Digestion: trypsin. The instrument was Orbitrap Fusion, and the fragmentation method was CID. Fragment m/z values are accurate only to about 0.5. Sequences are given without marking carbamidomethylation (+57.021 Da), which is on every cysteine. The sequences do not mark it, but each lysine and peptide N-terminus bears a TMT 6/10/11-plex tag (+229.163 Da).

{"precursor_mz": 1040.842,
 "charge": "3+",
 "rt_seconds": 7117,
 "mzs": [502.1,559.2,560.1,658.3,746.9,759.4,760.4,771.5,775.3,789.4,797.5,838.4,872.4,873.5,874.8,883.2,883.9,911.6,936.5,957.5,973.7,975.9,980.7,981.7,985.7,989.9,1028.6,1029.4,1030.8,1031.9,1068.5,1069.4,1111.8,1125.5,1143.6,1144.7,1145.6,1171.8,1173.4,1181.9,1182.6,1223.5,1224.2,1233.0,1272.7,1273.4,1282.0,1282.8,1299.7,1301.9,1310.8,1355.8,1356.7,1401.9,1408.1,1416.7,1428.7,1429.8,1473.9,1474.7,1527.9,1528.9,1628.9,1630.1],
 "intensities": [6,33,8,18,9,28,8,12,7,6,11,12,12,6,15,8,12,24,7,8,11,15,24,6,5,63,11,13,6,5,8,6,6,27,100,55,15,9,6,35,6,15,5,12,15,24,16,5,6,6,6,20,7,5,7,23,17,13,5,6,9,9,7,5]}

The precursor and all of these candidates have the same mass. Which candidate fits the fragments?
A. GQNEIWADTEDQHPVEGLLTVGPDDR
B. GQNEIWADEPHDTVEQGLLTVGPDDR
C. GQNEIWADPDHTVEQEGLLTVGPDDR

Option: C; peptide: GQNEIWADPDHTVEQEGLLTVGPDDR.

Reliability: firm
Fragment annotation: {"502.1": "y4", "559.2": "y5", "759.4": "y7", "872.4": "y8", "985.7": "y9", "1171.8": "y11", "1299.7": "y12", "1428.7": "y13", "1527.9": "y14", "1628.9": "y15", "883.9": "y16^2+", "989.9": "y18^2+", "771.5": "b5", "957.5": "b6", "1028.6": "b7", "1143.6": "b8", "1355.8": "b10", "746.9": "b11^2+", "797.5": "b12^2+", "911.6": "b14^2+", "975.9": "b15^2+", "1068.5": "b17^2+", "1181.9": "b19^2+", "1282.0": "b21^2+", "1416.7": "b24^2+", "1473.9": "b25^2+", "980.7": "y18-H2O^2+", "1474.7": "b11-H2O", "1272.7": "b21-H2O^2+", "658.3": "y6 or b4", "838.4": "b13-NH3^2+ or b13-H2O^2+", "1125.5": "b8-H2O or b18^2+", "560.1": "y5 isotope", "760.4": "y7 isotope", "873.5": "y8 isotope", "1144.7": "b8 isotope", "1356.7": "b10 isotope", "1429.8": "y13 isotope", "1528.9": "y14 isotope", "1630.1": "y15 isotope"}